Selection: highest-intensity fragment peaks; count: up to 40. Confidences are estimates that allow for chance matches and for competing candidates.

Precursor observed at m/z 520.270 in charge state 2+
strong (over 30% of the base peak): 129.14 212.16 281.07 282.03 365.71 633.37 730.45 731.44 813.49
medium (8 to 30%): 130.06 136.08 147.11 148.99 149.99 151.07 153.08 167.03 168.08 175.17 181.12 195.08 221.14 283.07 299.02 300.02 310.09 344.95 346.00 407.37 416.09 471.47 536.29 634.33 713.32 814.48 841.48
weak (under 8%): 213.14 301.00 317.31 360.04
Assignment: KT[Phospho]PPTLFR
Conf.: 99%
Modifications: phosphorylation on T2 | Calculated monoisotopic mass: 1038.5263 Da | Explained intensity: 54% | Protein's organism: Mus musculus | Measured neutral mass: 1038.525 Da | Order not fixed by the main ion series: K1-T2, T5-L6
Labelled peaks: 175.17 [y1], 212.16 [b2-H3PO4], 282.03 [a2], 310.09 [b2], 317.31 [y5++], 360.04 [b6++], 365.71 [y6++], 407.37 [y7-H3PO4++ or b3], 471.47 [precursor-H3PO4++], 536.29 [y4], 633.37 [y5], 634.33 [y5 isotope], 730.45 [y6], 731.44 [y6 isotope], 813.49 [y7-H3PO4], 814.48 [y7-H3PO4 isotope]

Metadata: Organism(s): Mus musculus. Which instrument? Orbitrap Fusion Lumos. Expect fragment mass errors of up to 0.5 m/z.